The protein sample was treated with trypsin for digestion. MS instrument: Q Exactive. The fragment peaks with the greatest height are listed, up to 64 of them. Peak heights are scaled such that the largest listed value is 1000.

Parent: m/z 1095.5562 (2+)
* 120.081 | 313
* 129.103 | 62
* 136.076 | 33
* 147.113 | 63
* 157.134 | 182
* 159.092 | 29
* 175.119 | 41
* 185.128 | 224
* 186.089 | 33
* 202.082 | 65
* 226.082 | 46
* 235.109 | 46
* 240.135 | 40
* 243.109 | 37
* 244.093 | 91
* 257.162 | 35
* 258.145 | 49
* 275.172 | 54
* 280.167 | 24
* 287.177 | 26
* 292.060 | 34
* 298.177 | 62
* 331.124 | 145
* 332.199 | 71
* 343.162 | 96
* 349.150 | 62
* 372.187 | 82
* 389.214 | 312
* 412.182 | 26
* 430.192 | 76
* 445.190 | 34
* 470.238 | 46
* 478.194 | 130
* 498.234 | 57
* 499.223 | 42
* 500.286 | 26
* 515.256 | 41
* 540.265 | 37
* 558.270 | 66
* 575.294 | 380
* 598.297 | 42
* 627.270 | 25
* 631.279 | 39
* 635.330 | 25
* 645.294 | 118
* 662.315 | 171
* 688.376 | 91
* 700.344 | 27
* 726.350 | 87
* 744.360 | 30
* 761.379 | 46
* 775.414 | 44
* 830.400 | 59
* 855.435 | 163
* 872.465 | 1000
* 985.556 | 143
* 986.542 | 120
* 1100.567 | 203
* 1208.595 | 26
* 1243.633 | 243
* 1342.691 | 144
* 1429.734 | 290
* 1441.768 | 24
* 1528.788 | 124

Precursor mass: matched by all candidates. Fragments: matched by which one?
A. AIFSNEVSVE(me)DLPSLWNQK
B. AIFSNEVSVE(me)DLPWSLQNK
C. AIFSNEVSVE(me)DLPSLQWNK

AIFSNEVSVE(me)DLPSLWNQK, candidate A. b and y ions matched to peaks: 17 for A, 14 for B and 15 for C.

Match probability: 0.85
Identified fragments:
872.465: y7
575.294: y4
120.081: immonium F
389.214: y3
1429.734: y12
1243.633: y10
185.128: b2
1100.567: y9
157.134: a2
662.315: b6
855.435: y7-NH3
331.124: int. SNE
1342.691: y11
985.556: y8
478.194: int. FSNE
1528.788: y13
645.294: b6-NH3
343.162: int. NEV
244.093: int. NE
688.376: y5
372.187: y3-NH3
430.192: int. SNEV
332.199: b3
558.270: y4-NH3
202.082: int. SN
147.113: y1
129.103: y1-H2O
298.177: int. LPS
349.150: int. FSN
830.400: b8-H2O
275.172: y2
258.145: y2-NH3
761.379: b7
226.082: int. NE-H2O
235.109: int. FS
775.414: y6
598.297: int. PSLWN
515.256: b5-H2O
243.109: int. NQ
257.162: y2-H2O
445.190: int. SVE(me)D
744.360: b7-NH3
159.092: immonium W
280.167: int. LPS-H2O